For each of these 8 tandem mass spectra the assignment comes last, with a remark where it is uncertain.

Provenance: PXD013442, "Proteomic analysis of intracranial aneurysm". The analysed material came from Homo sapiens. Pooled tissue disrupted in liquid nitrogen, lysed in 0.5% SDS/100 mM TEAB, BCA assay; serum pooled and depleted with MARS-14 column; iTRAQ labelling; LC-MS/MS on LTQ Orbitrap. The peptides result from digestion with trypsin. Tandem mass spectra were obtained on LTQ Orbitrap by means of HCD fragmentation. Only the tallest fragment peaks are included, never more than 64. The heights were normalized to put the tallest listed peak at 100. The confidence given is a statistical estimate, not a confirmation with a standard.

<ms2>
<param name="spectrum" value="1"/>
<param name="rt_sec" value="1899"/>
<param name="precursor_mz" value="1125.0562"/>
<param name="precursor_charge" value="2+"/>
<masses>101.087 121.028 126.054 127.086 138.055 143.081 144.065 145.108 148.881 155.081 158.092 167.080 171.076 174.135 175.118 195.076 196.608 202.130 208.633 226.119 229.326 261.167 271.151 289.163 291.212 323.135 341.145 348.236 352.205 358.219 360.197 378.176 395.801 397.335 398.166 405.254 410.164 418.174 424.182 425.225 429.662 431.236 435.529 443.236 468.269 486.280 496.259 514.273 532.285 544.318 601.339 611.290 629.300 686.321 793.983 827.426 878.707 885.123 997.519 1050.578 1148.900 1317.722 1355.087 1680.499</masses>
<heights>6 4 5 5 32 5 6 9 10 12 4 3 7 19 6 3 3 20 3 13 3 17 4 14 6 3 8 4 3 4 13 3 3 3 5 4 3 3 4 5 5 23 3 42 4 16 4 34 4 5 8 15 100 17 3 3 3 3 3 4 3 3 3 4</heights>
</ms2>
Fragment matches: [(175.118, "y1"), (360.197, "y3"), (431.236, "y4"), (544.318, "y5"), (601.339, "y6"), (202.130, "b1"), (289.163, "b2"), (443.236, "b4"), (514.273, "b5"), (629.300, "b6"), (686.321, "b7"), (158.092, "y1-NH3"), (271.151, "b2-H2O"), (425.225, "b4-H2O"), (496.259, "b5-H2O"), (611.290, "b6-H2O"), (174.135, "a1"), (261.167, "a2"), (358.219, "a3"), (486.280, "a5"), (127.086, "int. PG-CO"), (143.081, "int. P(ox)G-CO"), (155.081, "int. PG"), (171.076, "int. P(ox)G"), (226.119, "int. PQ"), (341.145, "int. PGAD"), (398.166, "int. PGADG"), (145.108, "intact tag")]
Candidates:
  (itraq4)-GSPGADGPAGAP(ox)GTP(ox)GPQGIAGQR 30%

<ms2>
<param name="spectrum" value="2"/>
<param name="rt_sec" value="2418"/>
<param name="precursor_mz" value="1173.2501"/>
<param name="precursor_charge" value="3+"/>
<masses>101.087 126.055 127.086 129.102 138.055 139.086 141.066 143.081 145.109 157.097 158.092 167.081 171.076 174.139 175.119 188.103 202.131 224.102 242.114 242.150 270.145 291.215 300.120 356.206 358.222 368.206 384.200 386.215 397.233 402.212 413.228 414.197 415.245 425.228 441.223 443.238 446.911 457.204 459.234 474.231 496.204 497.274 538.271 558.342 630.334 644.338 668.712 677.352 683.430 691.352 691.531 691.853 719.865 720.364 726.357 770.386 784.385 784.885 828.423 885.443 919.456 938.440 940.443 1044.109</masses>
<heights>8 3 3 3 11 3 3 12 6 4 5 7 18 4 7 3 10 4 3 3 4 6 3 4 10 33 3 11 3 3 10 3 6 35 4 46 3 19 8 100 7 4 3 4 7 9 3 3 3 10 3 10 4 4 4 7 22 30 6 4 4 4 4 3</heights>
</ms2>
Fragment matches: [(175.119, "y1"), (474.231, "y4"), (644.338, "y6"), (828.423, "y8"), (885.443, "y9"), (202.131, "b1"), (386.215, "b3"), (443.238, "b4"), (726.357, "b7"), (938.440, "b9"), (691.352, "b12²⁺"), (719.865, "b13²⁺"), (784.385, "b14²⁺"), (158.092, "y1-NH3"), (457.204, "y4-NH3"), (368.206, "b3-H2O"), (425.228, "b4-H2O"), (538.271, "b5-H2O"), (174.139, "a1"), (358.222, "a3"), (415.245, "a4"), (129.102, "int. GV-CO"), (143.081, "int. GP(ox)-CO"), (157.097, "int. GV"), (171.076, "int. GP(ox)"), (224.102, "int. PSG-H2O"), (242.114, "int. PSG"), (270.145, "int. P(ox)GV"), (300.120, "int. GEP(ox)"), (496.204, "int. P(ox)P(ox)GPD"), (497.274, "int. P(ox)GVVGA"), (145.109, "intact tag"), (691.853, "b12²⁺ isotope"), (720.364, "b13²⁺ isotope"), (784.885, "b14²⁺ isotope")]
Candidates:
  (itraq4)-GPSGP(ox)P(ox)GPDGNK(itraq4)GEP(ox)GVVGAVGTAGPSGPSGLP(ox)GER 25%
  (itraq4)-GP(ox)SGPP(ox)GPDGNK(itraq4)GEP(ox)GVVGAVGTAGPSGPSGLP(ox)GER 10%
The fragments leave the site open.

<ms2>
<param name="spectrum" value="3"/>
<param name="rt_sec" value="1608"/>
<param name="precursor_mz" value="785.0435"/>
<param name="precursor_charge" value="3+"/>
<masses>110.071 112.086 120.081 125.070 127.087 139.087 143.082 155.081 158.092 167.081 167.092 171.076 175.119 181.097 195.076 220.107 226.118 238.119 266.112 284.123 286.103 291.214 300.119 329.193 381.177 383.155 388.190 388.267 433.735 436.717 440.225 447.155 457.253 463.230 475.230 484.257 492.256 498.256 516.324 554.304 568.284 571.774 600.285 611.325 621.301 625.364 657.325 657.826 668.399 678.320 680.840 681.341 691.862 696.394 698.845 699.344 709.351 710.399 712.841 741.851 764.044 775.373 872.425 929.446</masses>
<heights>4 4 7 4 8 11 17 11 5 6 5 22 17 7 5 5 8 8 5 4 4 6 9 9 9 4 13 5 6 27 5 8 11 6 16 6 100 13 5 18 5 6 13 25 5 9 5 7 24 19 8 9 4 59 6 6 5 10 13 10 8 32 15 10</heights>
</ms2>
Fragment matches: [(175.119, "y1"), (492.256, "y4"), (621.301, "y5"), (678.320, "y6"), (775.373, "y7"), (388.190, "y7²⁺"), (872.425, "y8"), (436.717, "y8²⁺"), (929.446, "y9"), (696.394, "b6"), (433.735, "b8²⁺"), (498.256, "b9²⁺"), (571.774, "b10²⁺"), (600.285, "b11²⁺"), (712.841, "b13²⁺"), (158.092, "y1-NH3"), (475.230, "y4-NH3"), (238.119, "y4-NH3²⁺"), (668.399, "a6"), (127.087, "int. GP-CO"), (143.082, "int. P(ox)G-CO"), (155.081, "int. GP"), (171.076, "int. P(ox)G"), (226.118, "int. PQ"), (266.112, "int. PGE-H2O"), (284.123, "int. PGE"), (300.119, "int. P(ox)GE"), (381.177, "int. PPGE"), (447.155, "int. P(ox)GEM(ox)"), (112.086, "Imm-R-NH3"), (120.081, "Imm-F")]
Candidates:
  (itraq4)-RGPP(ox)GAP(ox)GEM(ox)GPQGPPGEP(ox)GFR 70%

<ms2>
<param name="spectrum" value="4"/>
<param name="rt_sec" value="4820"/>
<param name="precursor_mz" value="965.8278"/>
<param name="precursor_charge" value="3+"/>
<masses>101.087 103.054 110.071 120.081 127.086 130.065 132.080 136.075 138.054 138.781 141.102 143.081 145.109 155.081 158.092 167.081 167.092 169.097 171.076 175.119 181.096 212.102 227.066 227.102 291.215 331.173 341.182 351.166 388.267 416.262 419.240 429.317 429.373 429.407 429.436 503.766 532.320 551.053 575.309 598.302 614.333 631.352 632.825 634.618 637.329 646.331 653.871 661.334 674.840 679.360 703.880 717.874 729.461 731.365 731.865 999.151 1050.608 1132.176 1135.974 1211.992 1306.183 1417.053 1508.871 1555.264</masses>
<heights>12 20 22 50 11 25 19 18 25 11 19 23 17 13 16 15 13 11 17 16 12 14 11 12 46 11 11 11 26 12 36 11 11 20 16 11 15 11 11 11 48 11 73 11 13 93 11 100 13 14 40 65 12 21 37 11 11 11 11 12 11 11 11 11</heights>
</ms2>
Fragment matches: [(175.119, "y1"), (419.240, "y3"), (532.320, "y4"), (679.360, "y5"), (646.331, "y11²⁺"), (674.840, "y12²⁺"), (731.365, "y13²⁺"), (575.309, "b11²⁺"), (632.825, "b12²⁺"), (661.334, "b13²⁺"), (717.874, "b14²⁺"), (158.092, "y1-NH3"), (503.766, "y8-H2O²⁺"), (614.333, "y11-CH4SO²⁺"), (637.329, "y11-H2O²⁺"), (127.086, "int. PG-CO"), (143.081, "int. P(ox)G-CO"), (155.081, "int. PG"), (171.076, "int. P(ox)G"), (341.182, "int. GLP(ox)G"), (120.081, "Imm-F"), (145.109, "intact tag")]
Candidates:
  (itraq4)-GPP(ox)GRP(ox)GLP(ox)GADGLP(ox)GP(ox)PGTMLM(ox)LPFR 35%

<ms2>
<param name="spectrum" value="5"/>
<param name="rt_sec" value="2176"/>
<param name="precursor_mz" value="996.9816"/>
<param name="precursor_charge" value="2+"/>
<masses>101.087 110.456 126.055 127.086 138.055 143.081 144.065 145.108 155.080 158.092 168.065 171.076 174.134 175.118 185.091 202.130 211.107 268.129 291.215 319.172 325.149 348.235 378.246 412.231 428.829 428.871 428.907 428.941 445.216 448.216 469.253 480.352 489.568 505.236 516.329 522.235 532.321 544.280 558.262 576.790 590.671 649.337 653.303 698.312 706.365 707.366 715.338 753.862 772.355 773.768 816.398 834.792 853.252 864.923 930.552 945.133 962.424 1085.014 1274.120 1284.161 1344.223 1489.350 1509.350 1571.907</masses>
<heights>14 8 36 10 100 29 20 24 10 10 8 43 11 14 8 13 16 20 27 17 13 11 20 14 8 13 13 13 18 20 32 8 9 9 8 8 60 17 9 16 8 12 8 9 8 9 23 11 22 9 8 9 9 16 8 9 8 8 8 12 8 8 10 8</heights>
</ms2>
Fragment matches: -
Candidates: no reliable match

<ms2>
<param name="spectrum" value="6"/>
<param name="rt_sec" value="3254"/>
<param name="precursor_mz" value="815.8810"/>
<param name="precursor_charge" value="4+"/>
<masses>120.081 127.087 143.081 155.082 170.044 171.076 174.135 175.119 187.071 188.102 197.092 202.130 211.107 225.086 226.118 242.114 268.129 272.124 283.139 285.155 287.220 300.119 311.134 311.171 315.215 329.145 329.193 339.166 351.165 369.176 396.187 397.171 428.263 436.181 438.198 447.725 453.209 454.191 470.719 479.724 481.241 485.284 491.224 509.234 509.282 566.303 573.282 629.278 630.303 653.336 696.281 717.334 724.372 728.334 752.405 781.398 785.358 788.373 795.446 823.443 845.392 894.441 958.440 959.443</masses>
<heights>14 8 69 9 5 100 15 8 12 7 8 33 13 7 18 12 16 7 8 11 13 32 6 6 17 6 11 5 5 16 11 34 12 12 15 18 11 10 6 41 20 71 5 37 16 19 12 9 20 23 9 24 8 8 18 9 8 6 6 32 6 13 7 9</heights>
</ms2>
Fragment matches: [(175.119, "y1"), (329.193, "y3"), (573.282, "y5"), (630.303, "y6"), (717.334, "y7"), (788.373, "y8"), (845.392, "y9"), (958.440, "y10"), (479.724, "y10²⁺"), (629.278, "y13²⁺"), (202.130, "b1"), (315.215, "b2"), (428.263, "b3"), (485.284, "b4"), (752.405, "b7"), (823.443, "b8"), (509.282, "y5-CH4SO"), (566.303, "y6-CH4SO"), (653.336, "y7-CH4SO"), (724.372, "y8-CH4SO"), (781.398, "y9-CH4SO"), (894.441, "y10-CH4SO"), (447.725, "y10-CH4SO²⁺"), (470.719, "y10-H2O²⁺"), (174.135, "a1"), (287.220, "a2"), (795.446, "a8"), (242.114, "int. P(ox)GA"), (268.129, "int. P(ox)GP"), (283.139, "int. GPQ"), (300.119, "int. GEP(ox)"), (329.145, "int. P(ox)GAS"), (339.166, "int. PP(ox)GA"), (396.187, "int. P(ox)GPQ"), (397.171, "int. P(ox)PGE"), (438.198, "int. P(ox)GPP(ox)G"), (453.209, "int. P(ox)GPQG"), (454.191, "int. PGEP(ox)G"), (509.234, "int. P(ox)GPP(ox)GA"), (120.081, "Imm-F")]
Candidates:
  (itraq4)-GLP(ox)GPP(ox)GAP(ox)GPQGFQGP(ox)PGEP(ox)GEP(ox)GASGPM(ox)GPR 15%
  (itraq4)-GLP(ox)GP(ox)PGAP(ox)GPQGFQGPP(ox)GEP(ox)GEP(ox)GASGPM(ox)GPR 15%
The fragments leave the site open.

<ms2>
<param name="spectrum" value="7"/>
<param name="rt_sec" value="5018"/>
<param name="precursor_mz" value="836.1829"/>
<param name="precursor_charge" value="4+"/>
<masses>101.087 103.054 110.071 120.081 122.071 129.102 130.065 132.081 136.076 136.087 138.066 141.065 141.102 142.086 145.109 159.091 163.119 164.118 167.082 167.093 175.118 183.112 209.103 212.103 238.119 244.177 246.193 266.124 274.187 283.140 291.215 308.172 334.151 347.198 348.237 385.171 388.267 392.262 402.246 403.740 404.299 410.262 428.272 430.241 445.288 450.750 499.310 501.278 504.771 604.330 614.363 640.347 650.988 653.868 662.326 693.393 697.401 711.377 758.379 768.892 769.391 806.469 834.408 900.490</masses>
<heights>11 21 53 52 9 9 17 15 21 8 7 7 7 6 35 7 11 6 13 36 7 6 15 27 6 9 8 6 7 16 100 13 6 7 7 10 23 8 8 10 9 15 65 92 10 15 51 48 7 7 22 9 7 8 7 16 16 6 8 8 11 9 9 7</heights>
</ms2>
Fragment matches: [(291.215, "y1"), (428.272, "y2"), (499.310, "y3"), (693.393, "y4"), (347.198, "y4²⁺"), (806.469, "y5"), (403.740, "y5²⁺"), (504.771, "y7²⁺"), (640.347, "y10²⁺"), (244.177, "b1"), (430.241, "b3"), (501.278, "b4"), (614.363, "b5"), (900.490, "b8"), (604.330, "b11²⁺"), (653.868, "b12²⁺"), (711.377, "b13²⁺"), (768.892, "b14²⁺"), (834.408, "b15²⁺"), (274.187, "y1-NH3"), (410.262, "y2-H2O"), (697.401, "b6-H2O"), (402.246, "a3"), (209.103, "int. AH"), (212.103, "int. PN"), (266.124, "int. H(cam)A"), (283.140, "int. PNA"), (308.172, "int. LH(cam)"), (110.071, "Imm-H"), (145.109, "intact tag"), (769.391, "b14²⁺ isotope")]
Candidates:
  (itraq4)-VADALTNAVAHVDDMPNALSALSDLH(cam)AHK(itraq4) 75%

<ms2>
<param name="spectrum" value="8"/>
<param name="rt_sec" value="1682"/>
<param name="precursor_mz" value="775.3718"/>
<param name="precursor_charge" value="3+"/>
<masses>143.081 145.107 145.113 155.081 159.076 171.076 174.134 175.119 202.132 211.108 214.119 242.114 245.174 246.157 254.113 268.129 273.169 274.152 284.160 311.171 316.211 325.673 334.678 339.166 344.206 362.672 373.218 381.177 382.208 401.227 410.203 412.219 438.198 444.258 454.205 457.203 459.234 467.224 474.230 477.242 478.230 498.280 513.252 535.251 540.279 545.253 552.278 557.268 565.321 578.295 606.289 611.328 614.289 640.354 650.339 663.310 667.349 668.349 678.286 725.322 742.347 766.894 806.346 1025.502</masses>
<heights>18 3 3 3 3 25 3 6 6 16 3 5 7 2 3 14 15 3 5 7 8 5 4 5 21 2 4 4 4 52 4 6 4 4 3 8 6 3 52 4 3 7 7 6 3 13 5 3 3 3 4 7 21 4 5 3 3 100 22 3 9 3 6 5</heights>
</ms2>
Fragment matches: [(175.119, "y1"), (474.230, "y4"), (678.286, "y6"), (806.346, "y7"), (545.253, "y10²⁺"), (202.132, "b1"), (273.169, "b2"), (344.206, "b3"), (401.227, "b4"), (498.280, "b5"), (611.328, "b6"), (668.349, "b7"), (457.203, "y4-NH3"), (557.268, "y5-CH4SO"), (614.289, "y6-CH4SO"), (742.347, "y7-CH4SO"), (1025.502, "y10-CH4SO"), (513.252, "y10-CH4SO²⁺"), (650.339, "b7-H2O"), (174.134, "a1"), (245.174, "a2"), (316.211, "a3"), (640.354, "a7"), (143.081, "int. AA"), (155.081, "int. GP"), (159.076, "int. GT"), (171.076, "int. P(ox)G"), (211.108, "int. PP(ox)"), (242.114, "int. P(ox)GA"), (268.129, "int. GPP(ox)"), (284.160, "int. P(ox)GL"), (339.166, "int. AGPP(ox)"), (381.177, "int. P(ox)GPP(ox)"), (410.203, "int. PP(ox)GAA"), (412.219, "int. P(ox)GLQ"), (438.198, "int. P(ox)GPP(ox)G"), (467.224, "int. PP(ox)GAAG"), (478.230, "int. PP(ox)GPP(ox)"), (535.251, "int. PP(ox)GPP(ox)G")]
Candidates:
  (itraq4)-GAAGPP(ox)GPP(ox)GAAGTP(ox)GLQGM(ox)P(ox)GER 70%